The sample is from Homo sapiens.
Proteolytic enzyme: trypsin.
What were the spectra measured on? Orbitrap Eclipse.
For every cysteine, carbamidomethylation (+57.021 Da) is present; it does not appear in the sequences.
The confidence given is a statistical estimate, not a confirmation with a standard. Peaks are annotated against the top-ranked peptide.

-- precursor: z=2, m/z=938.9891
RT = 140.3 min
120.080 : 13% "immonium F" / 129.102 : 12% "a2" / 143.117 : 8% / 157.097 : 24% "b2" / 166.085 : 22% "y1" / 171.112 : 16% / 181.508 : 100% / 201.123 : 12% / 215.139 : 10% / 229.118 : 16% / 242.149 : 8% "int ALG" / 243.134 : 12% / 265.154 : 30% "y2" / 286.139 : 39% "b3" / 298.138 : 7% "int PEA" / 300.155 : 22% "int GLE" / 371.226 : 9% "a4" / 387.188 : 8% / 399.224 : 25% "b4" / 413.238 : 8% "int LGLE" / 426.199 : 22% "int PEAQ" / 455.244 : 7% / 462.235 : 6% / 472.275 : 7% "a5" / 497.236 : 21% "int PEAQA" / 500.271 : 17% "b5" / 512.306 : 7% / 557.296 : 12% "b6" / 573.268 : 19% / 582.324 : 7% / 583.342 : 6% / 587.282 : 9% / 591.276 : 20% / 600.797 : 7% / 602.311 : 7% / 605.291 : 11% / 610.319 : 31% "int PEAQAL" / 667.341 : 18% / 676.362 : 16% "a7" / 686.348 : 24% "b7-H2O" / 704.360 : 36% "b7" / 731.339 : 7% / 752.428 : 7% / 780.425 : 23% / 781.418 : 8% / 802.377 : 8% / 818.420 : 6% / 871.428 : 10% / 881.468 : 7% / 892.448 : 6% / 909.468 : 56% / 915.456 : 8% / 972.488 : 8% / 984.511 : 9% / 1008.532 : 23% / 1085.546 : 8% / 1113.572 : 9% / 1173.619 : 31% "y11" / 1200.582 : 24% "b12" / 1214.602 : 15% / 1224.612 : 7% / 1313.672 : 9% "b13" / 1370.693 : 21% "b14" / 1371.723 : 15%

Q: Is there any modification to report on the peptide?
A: Modifications to report: none.

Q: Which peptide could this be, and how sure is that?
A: GVEITGFPEAQALGLEVF (very strong)